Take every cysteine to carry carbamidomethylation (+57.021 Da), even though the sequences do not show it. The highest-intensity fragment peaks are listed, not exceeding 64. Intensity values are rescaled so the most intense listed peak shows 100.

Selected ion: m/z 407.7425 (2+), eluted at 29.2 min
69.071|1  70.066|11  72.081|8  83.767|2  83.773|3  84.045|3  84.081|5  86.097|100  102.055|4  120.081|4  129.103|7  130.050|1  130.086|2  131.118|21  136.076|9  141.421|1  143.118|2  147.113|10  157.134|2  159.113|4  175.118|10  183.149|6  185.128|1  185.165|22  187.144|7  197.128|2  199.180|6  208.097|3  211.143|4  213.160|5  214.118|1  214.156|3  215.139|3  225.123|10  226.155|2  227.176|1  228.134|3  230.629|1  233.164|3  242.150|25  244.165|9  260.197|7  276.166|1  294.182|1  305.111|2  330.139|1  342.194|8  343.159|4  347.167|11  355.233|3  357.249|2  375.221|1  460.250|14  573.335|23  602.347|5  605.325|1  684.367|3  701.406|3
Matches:
1. LQLLGDR: 98%
Elemental formula: C35H63N11O11; Intensity explained: 53%; Cleavages seen: 4 of 6; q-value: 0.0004; Protein match: Collagen IV NC1 domain-containing protein (PSYICH_LOCUS9527, A0A9P0D3D8); Observed mass: 813.470 Da; Residues whose order the peaks leave open: L1-Q2, G5-D6
Identified fragments:
Imm-Q-17	84.045
Imm-L/I	86.097
y1	175.118
int. LL-28	199.180
a2	214.156
b2-17	225.123
int. LL	227.176
y4(2+)	230.629
b2	242.150
y3-17	330.139
y6-18(2+)	342.194
y3	347.167
b3	355.233
y4	460.250
y5	573.335
y6-17	684.367

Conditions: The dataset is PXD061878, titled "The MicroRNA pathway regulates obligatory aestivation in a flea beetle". Sample from Psylliodes chrysocephalus. Experimental condition: material: whole body, adult females (pool of 4). Proteins were subjected to digestion with trypsin. Fragment spectra were generated by HCD and measured on Q Exactive.